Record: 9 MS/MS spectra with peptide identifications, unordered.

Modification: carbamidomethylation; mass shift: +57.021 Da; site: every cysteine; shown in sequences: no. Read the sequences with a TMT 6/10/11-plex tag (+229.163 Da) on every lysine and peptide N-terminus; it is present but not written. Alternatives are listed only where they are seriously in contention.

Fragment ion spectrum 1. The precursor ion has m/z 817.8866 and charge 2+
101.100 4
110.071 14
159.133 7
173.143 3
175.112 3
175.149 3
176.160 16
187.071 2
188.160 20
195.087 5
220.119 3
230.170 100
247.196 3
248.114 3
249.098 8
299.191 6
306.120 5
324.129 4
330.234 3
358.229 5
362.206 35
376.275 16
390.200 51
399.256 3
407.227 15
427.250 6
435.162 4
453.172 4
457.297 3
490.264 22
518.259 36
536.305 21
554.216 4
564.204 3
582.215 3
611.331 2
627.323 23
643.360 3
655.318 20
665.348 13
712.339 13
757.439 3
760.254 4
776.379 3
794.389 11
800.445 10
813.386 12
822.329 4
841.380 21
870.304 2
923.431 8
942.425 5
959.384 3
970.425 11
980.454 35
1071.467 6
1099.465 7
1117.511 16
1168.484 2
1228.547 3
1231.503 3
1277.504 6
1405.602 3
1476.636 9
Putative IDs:
* CQHGEEECK (99%)
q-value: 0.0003
Protein match: Gamma-interferon-inducible lysosomal thiol reductase (IFI30, P13284)
Taxon: Homo sapiens
Stretches of unproven order: none
Explained peaks: 110.071 (immonium H), 187.071 (internal GE), 195.087 (internal HG), 230.170 (whole tag), 306.120 (internal HGE-H2O), 324.129 (internal HGE), 362.206 (a1), 376.275 (y1), 390.200 (b1), 453.172 (internal HGEE), 490.264 (a2), 518.259 (b2), 536.305 (y2), 627.323 (a3), 655.318 (b3), 665.348 (y3), 712.339 (b4), 776.379 (y4-H2O), 794.389 (y4), 813.386 (a5), 841.380 (b5), 923.431 (y5), 942.425 (a6), 970.425 (b6), 980.454 (y6), 1071.467 (a7), 1099.465 (b7), 1117.511 (y7), 1228.547 (y8-NH3)

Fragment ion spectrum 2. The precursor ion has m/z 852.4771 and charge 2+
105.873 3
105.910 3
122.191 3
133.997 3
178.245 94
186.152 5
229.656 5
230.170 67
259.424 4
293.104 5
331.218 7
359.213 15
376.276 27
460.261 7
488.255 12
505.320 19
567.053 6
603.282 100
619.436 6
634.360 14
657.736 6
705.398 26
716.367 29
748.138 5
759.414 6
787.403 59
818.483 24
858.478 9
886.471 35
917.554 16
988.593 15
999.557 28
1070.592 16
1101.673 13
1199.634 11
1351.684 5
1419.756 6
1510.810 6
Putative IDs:
* EEDIAVLAEEK (99%)
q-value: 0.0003
Protein match: WD repeat-containing protein 48 (WDR48, Q8TAF3)
Taxon: Homo sapiens
Stretches of unproven order: none
Explained peaks: 230.170 (whole tag), 331.218 (a1), 359.213 (b1), 376.276 (y1), 460.261 (a2), 488.255 (b2), 505.320 (y2), 603.282 (b3), 634.360 (y3), 705.398 (y4), 716.367 (b4), 759.414 (a5), 787.403 (b5), 818.483 (y5), 858.478 (a6), 886.471 (b6), 917.554 (y6), 988.593 (y7), 999.557 (b7), 1070.592 (b8), 1101.673 (y8), 1199.634 (b9)

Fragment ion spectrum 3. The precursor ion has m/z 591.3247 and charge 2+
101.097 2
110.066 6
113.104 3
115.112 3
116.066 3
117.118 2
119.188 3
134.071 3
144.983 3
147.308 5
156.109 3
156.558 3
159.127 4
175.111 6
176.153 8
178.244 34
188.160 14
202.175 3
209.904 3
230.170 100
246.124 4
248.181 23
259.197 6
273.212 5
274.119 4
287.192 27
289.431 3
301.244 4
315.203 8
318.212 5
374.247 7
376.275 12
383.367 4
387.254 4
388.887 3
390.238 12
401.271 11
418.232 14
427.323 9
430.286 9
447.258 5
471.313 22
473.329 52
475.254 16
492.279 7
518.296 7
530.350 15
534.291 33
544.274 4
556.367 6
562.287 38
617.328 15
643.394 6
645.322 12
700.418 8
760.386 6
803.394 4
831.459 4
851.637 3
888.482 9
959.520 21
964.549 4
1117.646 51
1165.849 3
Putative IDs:
* GMGSM(ox)PK (99%)
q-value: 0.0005
Protein match: Coronin-1B (CORO1B, Q9BR76)
Taxon: Homo sapiens
Stretches of unproven order: none
Explained peaks: 230.170 (whole tag), 259.197 (a1), 287.192 (b1), 376.275 (y1), 390.238 (a2), 418.232 (b2), 447.258 (a3), 473.329 (y2), 475.254 (b3), 534.291 (a4), 544.274 (b4-H2O), 556.367 (y3-CH4SO), 562.287 (b4), 643.394 (y4-CH4SO), 645.322 (b5-CH4SO), 700.418 (y5-CH4SO), 831.459 (y6-CH4SO)

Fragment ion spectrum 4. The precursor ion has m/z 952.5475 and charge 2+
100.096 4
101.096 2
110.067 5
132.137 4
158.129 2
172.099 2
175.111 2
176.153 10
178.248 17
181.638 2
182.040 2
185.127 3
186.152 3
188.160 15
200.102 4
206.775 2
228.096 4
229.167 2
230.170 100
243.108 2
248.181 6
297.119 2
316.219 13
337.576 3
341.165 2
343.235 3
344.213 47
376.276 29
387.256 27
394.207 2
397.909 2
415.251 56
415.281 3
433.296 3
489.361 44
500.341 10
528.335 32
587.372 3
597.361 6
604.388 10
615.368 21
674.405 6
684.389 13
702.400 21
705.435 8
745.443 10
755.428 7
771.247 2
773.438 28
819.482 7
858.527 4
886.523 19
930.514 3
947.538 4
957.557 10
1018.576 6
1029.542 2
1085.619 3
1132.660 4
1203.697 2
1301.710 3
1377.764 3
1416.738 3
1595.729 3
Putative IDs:
* NALSSALAQNTDLK (99%)
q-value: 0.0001
Protein match: Oxysterol-binding protein-related protein 3 (OSBPL3, Q9H4L5)
Taxon: Homo sapiens
Stretches of unproven order: none
Explained peaks: 200.102 (internal AQ), 230.170 (whole tag), 243.108 (internal QN), 316.219 (a1), 344.213 (b1), 376.276 (y1), 387.256 (a2), 415.251 (b2), 489.361 (y2), 500.341 (a3), 528.335 (b3), 587.372 (a4), 597.361 (b4-H2O), 604.388 (y3), 615.368 (b4), 674.405 (a5), 684.389 (b5-H2O), 702.400 (b5), 705.435 (y4), 745.443 (a6), 755.428 (b6-H2O), 773.438 (b6), 819.482 (y5), 858.527 (a7), 886.523 (b7), 930.514 (y6-NH3), 947.538 (y6), 957.557 (b8), 1018.576 (y7), 1085.619 (b9)

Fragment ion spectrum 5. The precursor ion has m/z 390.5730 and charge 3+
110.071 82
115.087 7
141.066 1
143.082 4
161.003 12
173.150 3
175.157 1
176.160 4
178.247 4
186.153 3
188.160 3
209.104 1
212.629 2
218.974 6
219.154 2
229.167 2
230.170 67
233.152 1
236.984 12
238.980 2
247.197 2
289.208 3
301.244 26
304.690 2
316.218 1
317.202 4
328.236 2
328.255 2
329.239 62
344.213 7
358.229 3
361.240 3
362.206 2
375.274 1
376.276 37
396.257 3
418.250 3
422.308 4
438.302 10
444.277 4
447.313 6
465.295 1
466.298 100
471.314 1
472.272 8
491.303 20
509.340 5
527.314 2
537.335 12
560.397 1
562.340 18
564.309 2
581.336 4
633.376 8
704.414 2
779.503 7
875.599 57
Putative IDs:
* VHAAADK (99%)
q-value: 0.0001
Protein match: Cyclin-T1 (CCNT1, O60563)
Taxon: Homo sapiens
Stretches of unproven order: none
Explained peaks: 110.071 (immonium H), 115.087 (internal AA-CO), 143.082 (internal AA), 209.104 (internal HA), 230.170 (whole tag), 301.244 (a1), 304.690 (b4++), 329.239 (b1), 376.276 (y1), 438.302 (a2), 466.298 (b2), 491.303 (y2), 509.340 (a3), 537.335 (b3), 562.340 (y3), 633.376 (y4), 704.414 (y5)

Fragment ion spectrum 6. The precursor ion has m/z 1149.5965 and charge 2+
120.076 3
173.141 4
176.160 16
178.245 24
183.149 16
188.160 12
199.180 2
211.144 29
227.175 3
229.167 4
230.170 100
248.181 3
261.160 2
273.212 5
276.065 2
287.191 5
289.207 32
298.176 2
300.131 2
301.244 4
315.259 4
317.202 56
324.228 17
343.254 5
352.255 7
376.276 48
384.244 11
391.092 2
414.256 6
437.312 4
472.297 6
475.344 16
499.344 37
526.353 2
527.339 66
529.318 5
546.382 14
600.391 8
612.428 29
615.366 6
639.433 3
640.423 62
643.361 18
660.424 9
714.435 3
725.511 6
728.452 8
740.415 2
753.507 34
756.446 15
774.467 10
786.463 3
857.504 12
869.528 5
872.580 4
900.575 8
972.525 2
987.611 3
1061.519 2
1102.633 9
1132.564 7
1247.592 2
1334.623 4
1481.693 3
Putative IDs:
* SPLIIFSDCDM(ox)NNAVK (99%)
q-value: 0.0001
Protein match: 4-trimethylaminobutyraldehyde dehydrogenase (ALDH9A1, P49189)
Taxon: Homo sapiens
Stretches of unproven order: C9-M11
Explained peaks: 183.149 (internal PL-CO), 199.180 (internal LI-CO), 211.144 (internal PL), 227.175 (internal LI), 230.170 (whole tag), 261.160 (internal IF), 276.065 (internal DC), 289.207 (a1), 300.131 (internal NNA), 317.202 (b1), 324.228 (internal PLI), 376.276 (y1), 391.092 (internal DCD), 414.256 (b2), 437.312 (internal PLII), 475.344 (y2), 499.344 (a3), 527.339 (b3), 546.382 (y3), 612.428 (a4), 640.423 (b4), 660.424 (y4), 725.511 (a5), 753.507 (b5), 774.467 (y5), 857.504 (y6-CH4SO), 872.580 (a6), 900.575 (b6), 972.525 (y7-CH4SO), 987.611 (b7), 1102.633 (b8), 1132.564 (y8-CH4SO), 1247.592 (y9-CH4SO), 1334.623 (y10-CH4SO), 1481.693 (y11-CH4SO)

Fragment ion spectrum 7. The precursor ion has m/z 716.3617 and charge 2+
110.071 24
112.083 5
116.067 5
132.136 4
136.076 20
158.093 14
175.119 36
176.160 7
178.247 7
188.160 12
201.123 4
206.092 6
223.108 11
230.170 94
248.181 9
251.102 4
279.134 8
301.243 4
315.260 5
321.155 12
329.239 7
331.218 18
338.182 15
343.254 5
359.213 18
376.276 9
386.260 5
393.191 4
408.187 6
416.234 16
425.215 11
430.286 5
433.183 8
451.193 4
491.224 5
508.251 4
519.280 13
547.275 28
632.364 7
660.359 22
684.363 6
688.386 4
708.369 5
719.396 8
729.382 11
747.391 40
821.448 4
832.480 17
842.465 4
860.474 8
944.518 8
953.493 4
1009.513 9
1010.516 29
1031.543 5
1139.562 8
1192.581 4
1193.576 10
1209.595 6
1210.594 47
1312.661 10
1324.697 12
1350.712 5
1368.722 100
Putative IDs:
* EGMLSIM(ox)SYR (99%)
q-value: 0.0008
Protein match: Complement C5 (C5, P01031)
Taxon: Homo sapiens
Stretches of unproven order: none
Explained peaks: 136.076 (immonium Y), 158.093 (y1-NH3), 175.119 (y1), 230.170 (whole tag), 321.155 (y2-NH3), 331.218 (a1), 338.182 (y2), 359.213 (b1), 408.187 (y3-NH3), 416.234 (b2), 425.215 (y3), 508.251 (y4-CH4SO), 519.280 (a3), 547.275 (b3), 632.364 (a4), 660.359 (b4), 684.363 (p-CH4SO++), 708.369 (y6-CH4SO), 719.396 (a5), 729.382 (b5-H2O), 747.391 (b5), 821.448 (y7-CH4SO), 832.480 (a6), 842.465 (b6-H2O), 860.474 (b6), 1009.513 (y9-CH4SO)

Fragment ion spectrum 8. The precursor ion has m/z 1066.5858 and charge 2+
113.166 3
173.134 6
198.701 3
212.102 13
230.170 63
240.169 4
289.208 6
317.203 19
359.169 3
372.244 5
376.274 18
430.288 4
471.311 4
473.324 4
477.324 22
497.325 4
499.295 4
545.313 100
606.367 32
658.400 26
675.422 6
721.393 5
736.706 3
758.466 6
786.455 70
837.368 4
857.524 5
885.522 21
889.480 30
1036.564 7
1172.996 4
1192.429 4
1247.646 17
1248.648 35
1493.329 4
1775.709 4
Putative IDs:
* SLDIQVPNFPADETK (99%)
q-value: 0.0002
Protein match: Glutamine--tRNA ligase (QARS1, P47897)
Taxon: Homo sapiens
Stretches of unproven order: P7-N8, P10-A11
Explained peaks: 212.102 (internal PN), 230.170 (whole tag), 289.208 (a1), 317.203 (b1), 359.169 (internal PNF), 376.274 (y1), 430.288 (b2), 477.324 (y2), 545.313 (b3), 606.367 (y3), 658.400 (b4), 721.393 (y4), 758.466 (a5), 786.455 (b5), 857.524 (a6), 885.522 (b6), 889.480 (y6), 1036.564 (y7), 1247.646 (y9)

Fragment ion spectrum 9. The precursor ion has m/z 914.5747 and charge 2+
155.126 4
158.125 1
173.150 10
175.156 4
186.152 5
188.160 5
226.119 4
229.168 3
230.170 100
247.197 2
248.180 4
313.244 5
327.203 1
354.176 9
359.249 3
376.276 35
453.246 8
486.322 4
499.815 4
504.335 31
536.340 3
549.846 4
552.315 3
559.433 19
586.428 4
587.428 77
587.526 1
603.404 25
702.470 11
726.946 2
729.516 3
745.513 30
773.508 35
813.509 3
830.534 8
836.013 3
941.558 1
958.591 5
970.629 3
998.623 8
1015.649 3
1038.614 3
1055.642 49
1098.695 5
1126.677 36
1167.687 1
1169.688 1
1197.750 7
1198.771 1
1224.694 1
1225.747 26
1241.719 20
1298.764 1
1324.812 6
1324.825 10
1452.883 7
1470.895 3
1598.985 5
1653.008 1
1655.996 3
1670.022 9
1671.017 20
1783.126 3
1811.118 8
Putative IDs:
* KWPQQVVQK (99%)
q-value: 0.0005
Protein match: High mobility group protein HMGI-C (HMGA2, P52926)
Taxon: Homo sapiens
Stretches of unproven order: none
Explained peaks: 226.119 (internal PQ), 230.170 (whole tag), 327.203 (internal QVV), 354.176 (internal PQQ), 359.249 (y1-NH3), 376.276 (y1), 453.246 (internal PQQV), 486.322 (y2-H2O), 499.815 (b4++), 504.335 (y2), 552.315 (internal PQQVV), 559.433 (a1), 587.428 (b1), 603.404 (y3), 702.470 (y4), 726.946 (b8++), 745.513 (a2), 773.508 (b2), 813.509 (y5-NH3), 830.534 (y5), 941.558 (y6-NH3), 958.591 (y6), 970.629 (a4), 998.623 (b4), 1038.614 (y7-NH3), 1055.642 (y7), 1126.677 (b5), 1197.750 (a6), 1224.694 (y8-NH3), 1225.747 (b6), 1241.719 (y8), 1324.812 (b7), 1452.883 (b8)

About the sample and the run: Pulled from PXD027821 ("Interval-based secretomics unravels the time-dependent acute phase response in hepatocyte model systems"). Organism: Homo sapiens. Digestion: trypsin. Instrument used: Q Exactive.